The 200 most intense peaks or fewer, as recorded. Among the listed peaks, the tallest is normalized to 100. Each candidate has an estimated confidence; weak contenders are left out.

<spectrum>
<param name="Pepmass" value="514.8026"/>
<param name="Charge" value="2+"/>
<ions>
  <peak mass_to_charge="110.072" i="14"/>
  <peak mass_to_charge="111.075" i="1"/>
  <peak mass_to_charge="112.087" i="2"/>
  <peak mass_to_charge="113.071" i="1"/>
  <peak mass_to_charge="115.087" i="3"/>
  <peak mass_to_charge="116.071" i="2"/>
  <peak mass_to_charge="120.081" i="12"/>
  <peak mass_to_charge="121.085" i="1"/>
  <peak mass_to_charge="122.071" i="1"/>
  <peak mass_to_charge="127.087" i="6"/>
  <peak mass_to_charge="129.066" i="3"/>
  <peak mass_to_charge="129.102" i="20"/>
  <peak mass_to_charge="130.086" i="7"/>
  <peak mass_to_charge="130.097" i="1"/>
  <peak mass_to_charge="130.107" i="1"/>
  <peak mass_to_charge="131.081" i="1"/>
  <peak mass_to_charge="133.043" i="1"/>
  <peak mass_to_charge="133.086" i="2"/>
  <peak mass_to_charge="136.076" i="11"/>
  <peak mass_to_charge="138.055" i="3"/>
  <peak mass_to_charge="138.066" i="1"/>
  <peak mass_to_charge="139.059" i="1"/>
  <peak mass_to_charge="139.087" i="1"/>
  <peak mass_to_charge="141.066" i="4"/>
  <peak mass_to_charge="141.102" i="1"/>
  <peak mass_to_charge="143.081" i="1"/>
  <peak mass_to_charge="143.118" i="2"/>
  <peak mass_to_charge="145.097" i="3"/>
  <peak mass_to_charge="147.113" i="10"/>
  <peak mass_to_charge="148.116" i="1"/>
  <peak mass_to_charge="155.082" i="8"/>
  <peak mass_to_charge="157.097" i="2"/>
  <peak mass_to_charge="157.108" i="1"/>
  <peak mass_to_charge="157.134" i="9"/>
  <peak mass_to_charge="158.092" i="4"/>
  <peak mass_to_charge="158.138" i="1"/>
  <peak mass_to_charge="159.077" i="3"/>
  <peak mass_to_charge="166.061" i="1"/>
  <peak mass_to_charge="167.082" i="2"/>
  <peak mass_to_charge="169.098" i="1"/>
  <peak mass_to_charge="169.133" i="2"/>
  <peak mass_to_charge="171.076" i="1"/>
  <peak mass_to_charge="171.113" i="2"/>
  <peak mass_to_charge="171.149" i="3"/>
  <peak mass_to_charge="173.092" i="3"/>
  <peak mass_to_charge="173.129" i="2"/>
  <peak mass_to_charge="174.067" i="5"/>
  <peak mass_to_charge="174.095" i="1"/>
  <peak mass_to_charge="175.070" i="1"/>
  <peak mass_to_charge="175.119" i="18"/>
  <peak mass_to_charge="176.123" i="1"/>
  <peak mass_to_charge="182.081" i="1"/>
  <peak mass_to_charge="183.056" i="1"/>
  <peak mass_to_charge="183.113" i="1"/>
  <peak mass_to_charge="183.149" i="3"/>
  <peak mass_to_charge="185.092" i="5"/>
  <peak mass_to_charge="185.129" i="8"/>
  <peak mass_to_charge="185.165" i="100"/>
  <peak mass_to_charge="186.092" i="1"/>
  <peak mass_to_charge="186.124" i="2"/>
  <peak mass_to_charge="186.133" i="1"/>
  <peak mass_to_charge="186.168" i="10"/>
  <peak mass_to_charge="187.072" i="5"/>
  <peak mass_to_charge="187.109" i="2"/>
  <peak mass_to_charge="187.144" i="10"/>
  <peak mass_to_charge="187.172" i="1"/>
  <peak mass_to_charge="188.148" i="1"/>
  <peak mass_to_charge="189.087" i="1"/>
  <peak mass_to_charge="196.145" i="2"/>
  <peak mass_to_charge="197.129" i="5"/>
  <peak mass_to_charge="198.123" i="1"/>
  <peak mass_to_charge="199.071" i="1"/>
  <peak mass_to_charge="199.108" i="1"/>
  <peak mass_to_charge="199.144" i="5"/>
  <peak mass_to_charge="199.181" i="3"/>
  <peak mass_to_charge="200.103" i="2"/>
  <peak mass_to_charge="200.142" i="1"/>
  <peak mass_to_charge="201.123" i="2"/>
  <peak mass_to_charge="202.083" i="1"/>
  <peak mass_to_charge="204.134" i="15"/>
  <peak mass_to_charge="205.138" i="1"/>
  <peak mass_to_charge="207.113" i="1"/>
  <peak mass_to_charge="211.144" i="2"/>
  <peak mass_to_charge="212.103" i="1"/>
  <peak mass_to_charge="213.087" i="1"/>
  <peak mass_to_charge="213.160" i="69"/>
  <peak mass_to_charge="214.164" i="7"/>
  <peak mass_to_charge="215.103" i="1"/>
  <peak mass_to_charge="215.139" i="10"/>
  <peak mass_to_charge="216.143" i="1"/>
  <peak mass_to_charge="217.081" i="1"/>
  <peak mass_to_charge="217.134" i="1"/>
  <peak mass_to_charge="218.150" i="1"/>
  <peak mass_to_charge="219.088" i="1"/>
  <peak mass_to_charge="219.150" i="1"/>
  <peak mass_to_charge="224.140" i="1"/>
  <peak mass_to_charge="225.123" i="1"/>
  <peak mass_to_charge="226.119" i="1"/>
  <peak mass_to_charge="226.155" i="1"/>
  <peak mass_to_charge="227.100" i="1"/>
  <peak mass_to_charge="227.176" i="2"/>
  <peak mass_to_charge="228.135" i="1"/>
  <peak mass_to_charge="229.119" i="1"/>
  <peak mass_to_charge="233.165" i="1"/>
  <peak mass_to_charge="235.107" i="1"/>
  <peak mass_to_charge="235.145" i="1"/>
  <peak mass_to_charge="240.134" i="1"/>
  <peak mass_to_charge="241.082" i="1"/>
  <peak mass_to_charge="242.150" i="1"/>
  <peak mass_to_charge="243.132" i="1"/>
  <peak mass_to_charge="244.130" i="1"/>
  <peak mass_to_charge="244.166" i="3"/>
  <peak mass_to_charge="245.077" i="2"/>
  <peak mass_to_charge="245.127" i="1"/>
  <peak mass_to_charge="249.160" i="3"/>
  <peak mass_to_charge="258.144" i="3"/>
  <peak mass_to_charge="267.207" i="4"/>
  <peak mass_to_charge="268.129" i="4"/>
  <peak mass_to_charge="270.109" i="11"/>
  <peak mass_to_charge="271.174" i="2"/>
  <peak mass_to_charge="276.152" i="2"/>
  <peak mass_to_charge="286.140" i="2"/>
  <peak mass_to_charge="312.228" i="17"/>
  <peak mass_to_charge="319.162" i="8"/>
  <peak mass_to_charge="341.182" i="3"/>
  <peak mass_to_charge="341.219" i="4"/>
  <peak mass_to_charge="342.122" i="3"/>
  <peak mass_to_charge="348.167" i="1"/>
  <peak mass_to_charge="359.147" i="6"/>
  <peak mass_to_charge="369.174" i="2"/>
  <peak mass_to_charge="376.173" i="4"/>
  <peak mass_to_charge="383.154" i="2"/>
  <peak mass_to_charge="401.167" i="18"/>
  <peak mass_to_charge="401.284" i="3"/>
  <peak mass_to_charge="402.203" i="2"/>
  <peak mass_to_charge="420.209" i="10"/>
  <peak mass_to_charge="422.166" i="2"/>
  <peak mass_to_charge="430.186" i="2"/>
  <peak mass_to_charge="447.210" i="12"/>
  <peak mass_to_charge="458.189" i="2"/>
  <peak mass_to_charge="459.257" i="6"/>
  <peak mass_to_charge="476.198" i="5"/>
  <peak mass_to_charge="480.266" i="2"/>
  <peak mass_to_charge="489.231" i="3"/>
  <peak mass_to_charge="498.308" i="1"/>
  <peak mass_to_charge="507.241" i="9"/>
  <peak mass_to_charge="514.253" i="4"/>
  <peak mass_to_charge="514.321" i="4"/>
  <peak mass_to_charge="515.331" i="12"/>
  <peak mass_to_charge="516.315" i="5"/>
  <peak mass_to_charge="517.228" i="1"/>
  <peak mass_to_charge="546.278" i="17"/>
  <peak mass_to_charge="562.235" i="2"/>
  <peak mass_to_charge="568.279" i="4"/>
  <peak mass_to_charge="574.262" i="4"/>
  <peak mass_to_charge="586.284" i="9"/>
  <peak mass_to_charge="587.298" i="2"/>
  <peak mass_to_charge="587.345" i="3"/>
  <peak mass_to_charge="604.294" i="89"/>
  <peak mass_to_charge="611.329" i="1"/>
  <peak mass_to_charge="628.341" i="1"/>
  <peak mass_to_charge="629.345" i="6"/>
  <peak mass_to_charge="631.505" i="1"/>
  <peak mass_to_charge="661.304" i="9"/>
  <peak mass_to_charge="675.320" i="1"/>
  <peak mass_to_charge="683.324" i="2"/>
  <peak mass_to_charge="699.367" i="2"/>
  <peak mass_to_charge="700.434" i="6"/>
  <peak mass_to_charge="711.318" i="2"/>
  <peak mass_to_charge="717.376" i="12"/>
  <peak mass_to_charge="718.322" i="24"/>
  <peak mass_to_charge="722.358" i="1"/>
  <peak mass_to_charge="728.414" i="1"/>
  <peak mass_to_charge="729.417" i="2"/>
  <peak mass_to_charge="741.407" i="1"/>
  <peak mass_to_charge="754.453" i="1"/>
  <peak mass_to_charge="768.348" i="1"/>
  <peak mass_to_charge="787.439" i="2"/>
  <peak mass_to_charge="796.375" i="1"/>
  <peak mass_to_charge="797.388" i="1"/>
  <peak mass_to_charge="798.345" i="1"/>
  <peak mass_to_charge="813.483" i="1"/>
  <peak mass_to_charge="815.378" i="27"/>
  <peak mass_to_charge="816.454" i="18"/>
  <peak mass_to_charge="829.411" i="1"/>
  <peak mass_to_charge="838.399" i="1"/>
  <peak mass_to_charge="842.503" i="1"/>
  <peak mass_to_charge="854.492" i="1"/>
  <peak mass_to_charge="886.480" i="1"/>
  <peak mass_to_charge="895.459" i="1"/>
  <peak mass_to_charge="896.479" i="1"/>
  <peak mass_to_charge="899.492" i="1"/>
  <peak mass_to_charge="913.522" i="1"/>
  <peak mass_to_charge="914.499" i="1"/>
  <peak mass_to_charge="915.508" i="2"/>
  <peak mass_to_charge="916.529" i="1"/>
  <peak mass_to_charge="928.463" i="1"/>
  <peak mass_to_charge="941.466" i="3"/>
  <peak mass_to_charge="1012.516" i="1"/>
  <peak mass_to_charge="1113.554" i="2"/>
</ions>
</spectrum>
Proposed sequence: IVVLPSTDGK (99%)
Modified residues: none; Formula: C46H81N11O15; Backbone bonds with an ion: 9 of 9; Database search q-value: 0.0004
Labelled peaks:
* 129.102 = y1-H2O
* 130.086 = y1-NH3
* 130.107 = y1-H2O+i
* 147.113 = y1
* 148.116 = y1+i
* 157.097 = internal-PS-CO
* 167.082 = internal-PS-H2O
* 171.076 = internal-ST-H2O
* 171.149 = internal-VV-CO
* 183.149 = internal-LP-CO
* 185.092 = internal-PS
* 185.165 = a2
* 186.124 = y2-H2O
* 187.109 = y2-NH3
* 189.087 = internal-ST
* 199.071 = internal-TD-H2O
* 199.144 = internal-VV
* 204.134 = y2
* 205.138 = y2+i
* 211.144 = internal-LP
* 213.160 = b2
* 214.164 = b2+i
* 217.081 = internal-TD
* 268.129 = internal-PST-H2O
* 286.140 = internal-PST
* 312.228 = b3
* 319.162 = y3
* 401.167 = internal-PSTD
* 402.203 = y4-H2O
* 420.209 = y4
* 458.189 = internal-PSTDG
* 489.231 = y5-H2O
* 507.241 = y5
* 586.284 = y6-H2O
* 604.294 = y6
* 699.367 = y7-H2O
* 717.376 = y7
* 816.454 = y8
* 915.508 = y9

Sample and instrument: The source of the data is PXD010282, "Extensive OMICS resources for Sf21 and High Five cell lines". The study covers Spodoptera frugiperda and Trichoplusia ni. Conditions of this sample: strain: Sf21; material: cells; extract: tryptic peptides, high pH reversed-phase prefractionated; method: MaxQuant Andromeda peak list, HCD FTMS. Cleavage enzyme: trypsin. These are deconvoluted peaks, so an ion of higher charge, the precursor included, can appear at its 1+ m/z.